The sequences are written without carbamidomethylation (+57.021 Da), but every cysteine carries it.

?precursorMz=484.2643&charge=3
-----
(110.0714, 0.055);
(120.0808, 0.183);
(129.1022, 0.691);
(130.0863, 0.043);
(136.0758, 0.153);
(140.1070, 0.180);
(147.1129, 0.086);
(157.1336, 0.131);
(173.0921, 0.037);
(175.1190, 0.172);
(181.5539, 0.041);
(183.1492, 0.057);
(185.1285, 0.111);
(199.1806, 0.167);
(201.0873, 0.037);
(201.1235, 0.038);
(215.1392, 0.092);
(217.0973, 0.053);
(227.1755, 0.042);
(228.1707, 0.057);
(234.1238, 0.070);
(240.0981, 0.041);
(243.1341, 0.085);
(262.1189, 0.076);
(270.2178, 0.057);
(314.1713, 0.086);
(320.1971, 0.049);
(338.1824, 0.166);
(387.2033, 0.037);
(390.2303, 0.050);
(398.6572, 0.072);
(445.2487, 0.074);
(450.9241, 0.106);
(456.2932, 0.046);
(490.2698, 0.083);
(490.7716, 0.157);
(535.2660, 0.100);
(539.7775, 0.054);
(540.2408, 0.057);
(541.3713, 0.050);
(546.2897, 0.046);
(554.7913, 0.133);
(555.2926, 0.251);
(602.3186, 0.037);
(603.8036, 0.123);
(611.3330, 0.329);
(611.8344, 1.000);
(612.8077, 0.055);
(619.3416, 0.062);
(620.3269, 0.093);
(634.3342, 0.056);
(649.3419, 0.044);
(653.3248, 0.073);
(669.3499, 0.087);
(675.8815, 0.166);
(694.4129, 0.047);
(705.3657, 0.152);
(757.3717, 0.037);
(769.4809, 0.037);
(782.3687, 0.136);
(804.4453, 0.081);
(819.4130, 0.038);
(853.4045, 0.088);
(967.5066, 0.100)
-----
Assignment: LLEQYK[+56.0262]EESKK
Confidence: 70%
Observed mass: 1449.771 Da
Ions assigned:
-----
(110.0714, 0.055) [?];
(120.0808, 0.183) [?];
(129.1022, 0.691) [y1-H2O];
(130.0863, 0.043) [y1-NH3];
(136.0758, 0.153) [imm Y];
(140.1070, 0.180) [?];
(147.1129, 0.086) [y1];
(157.1336, 0.131) [?];
(173.0921, 0.037) [?];
(175.1190, 0.172) [?];
(181.5539, 0.041) [?];
(183.1492, 0.057) [?];
(185.1285, 0.111) [?];
(199.1806, 0.167) [a2];
(201.0873, 0.037) [?];
(201.1235, 0.038) [?];
(215.1392, 0.092) [?];
(217.0973, 0.053) [?];
(227.1755, 0.042) [b2];
(228.1707, 0.057) [?];
(234.1238, 0.070) [?];
(240.0981, 0.041) [?];
(243.1341, 0.085) [?];
(262.1189, 0.076) [?];
(270.2178, 0.057) [?];
(314.1713, 0.086) [?];
(320.1971, 0.049) [?];
(338.1824, 0.166) [?];
(387.2033, 0.037) [?];
(390.2303, 0.050) [?];
(398.6572, 0.072) [?];
(445.2487, 0.074) [?];
(450.9241, 0.106) [?];
(456.2932, 0.046) [?];
(490.2698, 0.083) [?];
(490.7716, 0.157) [?];
(535.2660, 0.100) [?];
(539.7775, 0.054) [y8-NH3 2+];
(540.2408, 0.057) [?];
(541.3713, 0.050) [?];
(546.2897, 0.046) [?];
(554.7913, 0.133) [?];
(555.2926, 0.251) [?];
(602.3186, 0.037) [y5-H2O];
(603.8036, 0.123) [y9-H2O 2+];
(611.3330, 0.329) [?];
(611.8344, 1.000) [?];
(612.8077, 0.055) [y9 2+];
(619.3416, 0.062) [?];
(620.3269, 0.093) [y5];
(634.3342, 0.056) [?];
(649.3419, 0.044) [?];
(653.3248, 0.073) [?];
(669.3499, 0.087) [y10 2+];
(675.8815, 0.166) [?];
(694.4129, 0.047) [?];
(705.3657, 0.152) [?];
(757.3717, 0.037) [?];
(769.4809, 0.037) [?];
(782.3687, 0.136) [?];
(804.4453, 0.081) [y6];
(819.4130, 0.038) [?];
(853.4045, 0.088) [?];
(967.5066, 0.100) [y7]
-----

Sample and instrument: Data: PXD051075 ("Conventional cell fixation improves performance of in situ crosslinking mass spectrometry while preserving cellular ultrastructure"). Species in the dataset: Escherichia coli and Homo sapiens. Conditions of this sample: strain: A549; material: cells; treatment: 4% formaldehyde fixation; dose: 1 mM labeling reagent; time: 30 min labeling; medium: Ham's F-12K with 10% FBS. The proteins were cleaved with trypsin. The peptide ions were fragmented by HCD; the mass spectrometer was Orbitrap Eclipse.